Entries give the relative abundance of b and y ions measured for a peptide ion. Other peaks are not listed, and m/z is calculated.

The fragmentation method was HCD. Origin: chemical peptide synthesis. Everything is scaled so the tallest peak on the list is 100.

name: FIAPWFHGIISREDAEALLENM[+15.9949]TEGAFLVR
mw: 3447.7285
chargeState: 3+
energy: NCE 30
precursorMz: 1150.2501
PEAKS
175.119:42 "y(1)"
261.160:100 "b(2)"
274.187:13 "y(2)"
332.197:33 "b(3)"
387.271:15 "y(3)"
534.340:16 "y(4)"
662.398:45 "y(6)"
698.350:11 "y(12)++"
762.397:13 "b(6)"
791.441:29 "y(7)"
835.428:22 "b(14)++"
870.946:8 "b(15)++"
892.489:50 "y(8)"
899.456:22 "b(7)"
935.468:26 "b(16)++"
970.986:30 "b(17)++"
1027.528:53 "b(18)++"
1039.524:22 "y(9)"
1084.070:24 "b(19)++"
1148.592:20 "b(20)++"
1153.567:45 "y(10)"
1275.647:34 "y(23)++"
1282.610:42 "y(11)"
1344.177:41 "y(24)++"
1395.694:30 "y(12)"
1508.778:13 "y(13)"
1559.277:20 "y(27)++"

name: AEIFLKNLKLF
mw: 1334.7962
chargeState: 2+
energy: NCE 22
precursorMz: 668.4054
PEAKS
166.086:3 "y(1)"
201.087:15 "b(2)"
279.170:31 "y(2)"
314.171:15 "b(3)"
407.265:7 "y(3)"
438.289:1 "y(7)++"
461.239:10 "b(4)"
511.823:8 "y(8)++"
520.349:2 "y(4)"
529.324:16 "b(9)++"
568.366:32 "y(9)++"
574.324:9 "b(5)"
585.866:100 "b(10)++"
632.887:3 "y(10)++"
634.392:5 "y(5)"
702.419:2 "b(6)"
762.487:10 "y(6)"
816.461:2 "b(7)"
875.571:7 "y(7)"
929.545:13 "b(8)"
1022.640:8 "y(8)"
1057.641:17 "b(9)"
1135.724:2 "y(9)"
1170.724:1 "b(10)"

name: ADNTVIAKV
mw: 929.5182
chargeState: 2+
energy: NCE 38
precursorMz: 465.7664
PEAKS
118.086:13 "y(1)"
187.071:46 "b(2)"
246.181:100 "y(2)"
301.114:12 "b(3)"
317.218:77 "y(3)"
402.162:14 "b(4)"
430.302:57 "y(4)"
501.230:3 "b(5)"
529.371:21 "y(5)"
630.419:7 "y(6)"
744.461:6 "y(7)"
859.488:3 "y(8)"

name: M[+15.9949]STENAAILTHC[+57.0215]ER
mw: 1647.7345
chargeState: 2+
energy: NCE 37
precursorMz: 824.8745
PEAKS
175.119:32 "y(1)"
235.075:48 "b(2)"
464.192:12 "y(3)"
601.251:40 "y(4)"
702.299:66 "y(5)"
815.383:100 "y(6)"
928.467:66 "y(7)"
999.504:79 "y(8)"
1070.541:60 "y(9)"
1184.584:41 "y(10)"
1313.627:22 "y(11)"
1414.674:8 "y(12)"

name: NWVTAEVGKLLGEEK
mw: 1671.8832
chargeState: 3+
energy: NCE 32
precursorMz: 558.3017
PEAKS
147.113:7 "y(1)"
276.155:12 "y(2)"
301.130:25 "b(2)"
400.198:11 "b(3)"
405.198:1 "y(3)"
437.256:5 "y(8)++"
462.219:15 "y(4)"
486.790:9 "y(9)++"
551.311:10 "y(10)++"
575.304:11 "y(5)"
586.830:24 "y(11)++"
637.354:85 "y(12)++"
686.888:100 "y(13)++"
688.388:16 "y(6)"
763.896:1 "b(14)++"
779.927:3 "y(14)++"
816.483:6 "y(7)"
873.504:32 "y(8)"
972.572:17 "y(9)"
1101.615:9 "y(10)"
1172.652:10 "y(11)"
1273.700:3 "y(12)"

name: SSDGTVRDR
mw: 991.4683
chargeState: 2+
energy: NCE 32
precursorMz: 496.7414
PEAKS
175.071:7 "b(2)"
175.119:29 "y(1)"
290.146:3 "y(2)"
347.120:2 "b(4)"
352.196:100 "y(6)++"
409.709:5 "y(7)++"
453.225:5 "y(8)++"
818.364:21 "b(8)"

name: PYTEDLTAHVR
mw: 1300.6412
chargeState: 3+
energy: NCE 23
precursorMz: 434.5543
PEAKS
175.119:5 "y(1)"
206.127:9 "y(3)++"
241.645:9 "y(4)++"
261.123:21 "b(2)"
274.187:7 "y(2)"
292.169:16 "y(5)++"
348.711:22 "y(6)++"
362.171:4 "b(3)"
406.225:8 "y(7)++"
411.246:25 "y(3)"
470.746:9 "y(8)++"
482.283:36 "y(4)"
491.214:3 "b(4)"
514.738:3 "b(9)++"
521.270:100 "y(9)++"
564.272:1 "b(10)++"
583.331:30 "y(5)"
602.801:66 "y(10)++"
606.241:31 "b(5)"
696.415:6 "y(6)"
719.325:8 "b(6)"
811.442:13 "y(7)"
820.372:2 "b(7)"
940.485:6 "y(8)"
1041.532:1 "y(9)"

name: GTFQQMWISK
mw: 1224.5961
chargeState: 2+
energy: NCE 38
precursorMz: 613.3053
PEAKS
147.113:100 "y(1)"
159.076:13 "b(2)"
234.145:99 "y(2)"
347.229:33 "y(3)"
533.308:27 "y(4)"
664.349:16 "y(5)"
792.407:18 "y(6)"
920.466:9 "y(7)"

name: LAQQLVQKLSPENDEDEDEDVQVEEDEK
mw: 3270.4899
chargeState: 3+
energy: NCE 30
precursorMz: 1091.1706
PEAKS
147.113:16 "y(1)"
185.128:19 "b(2)"
276.155:42 "y(2)"
313.187:30 "b(3)"
391.182:32 "y(3)"
441.246:43 "b(4)"
520.225:52 "y(4)"
554.330:40 "b(5)"
555.338:15 "b(10)++"
649.268:100 "y(5)"
653.398:28 "b(6)"
748.336:70 "y(6)"
781.457:14 "b(7)"
876.395:50 "y(7)"
909.552:10 "b(8)"
975.463:34 "y(8)"
1022.636:33 "b(9)"
1081.922:11 "y(18)++"
1090.490:30 "y(9)"
1091.511:52 "b(19)++"
1109.668:52 "b(10)"
1219.532:23 "y(10)"
1246.028:7 "y(21)++"
1334.559:26 "y(11)"
1416.133:4 "y(24)++"
1463.602:16 "y(12)"
1578.629:17 "y(13)"
1707.672:6 "y(14)"
1822.698:4 "y(15)"

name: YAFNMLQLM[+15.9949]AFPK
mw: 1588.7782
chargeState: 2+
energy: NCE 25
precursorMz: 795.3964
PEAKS
147.113:2 "y(1)"
235.108:45 "b(2)"
244.166:93 "y(2)"
382.176:19 "b(3)"
391.234:30 "y(3)"
462.271:16 "y(4)"
496.219:15 "b(4)"
547.790:2 "y(9)++"
604.812:6 "y(10)++"
609.307:27 "y(5)"
627.260:21 "b(5)"
678.346:40 "y(11)++"
713.865:2 "y(12)++"
722.391:41 "y(6)"
740.344:14 "b(6)"
850.449:81 "y(7)"
868.402:9 "b(7)"
963.533:100 "y(8)"
981.486:6 "b(8)"
1094.574:40 "y(9)"
1128.522:6 "b(9)"
1199.559:8 "b(10)"
1208.617:46 "y(10)"
1346.627:15 "b(11)"
1355.685:19 "y(11)"
1426.722:2 "y(12)"

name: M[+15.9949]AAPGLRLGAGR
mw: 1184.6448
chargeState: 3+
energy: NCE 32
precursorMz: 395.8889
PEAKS
175.119:6 "y(1)"
219.080:13 "b(2)"
232.140:1 "y(2)"
237.145:1 "y(5)++"
290.117:5 "b(3)"
303.178:3 "y(3)"
315.196:1 "y(6)++"
360.199:6 "y(4)"
371.738:3 "y(7)++"
400.248:16 "y(8)++"
448.775:100 "y(9)++"
473.283:8 "y(5)"
484.293:35 "y(10)++"
519.812:24 "y(11)++"
799.490:1 "y(8)"

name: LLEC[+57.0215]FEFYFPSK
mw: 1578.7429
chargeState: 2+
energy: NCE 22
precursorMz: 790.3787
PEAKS
147.113:5 "y(1)"
227.175:59 "b(2)"
234.145:5 "y(2)"
331.198:100 "y(3)"
356.218:22 "b(3)"
478.266:48 "y(4)"
516.249:11 "b(4)"
612.773:7 "y(9)++"
641.329:21 "y(5)"
663.317:8 "b(5)"
677.295:38 "y(10)++"
733.837:18 "y(11)++"
788.398:25 "y(6)"
792.360:8 "b(6)"
917.440:26 "y(7)"
939.428:7 "b(7)"
1064.509:26 "y(8)"
1102.491:13 "b(8)"
1224.539:34 "y(9)"
1249.560:17 "b(9)"
1353.582:45 "y(10)"
1466.666:3 "y(11)"

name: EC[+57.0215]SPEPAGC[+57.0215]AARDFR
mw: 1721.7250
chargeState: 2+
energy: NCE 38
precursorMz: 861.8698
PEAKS
175.119:17 "y(1)"
290.081:8 "b(2)"
322.187:100 "y(2)"
560.769:25 "y(10)++"
673.817:6 "y(12)++"
717.333:8 "y(13)++"
797.348:7 "y(14)++"
1401.552:24 "b(13)"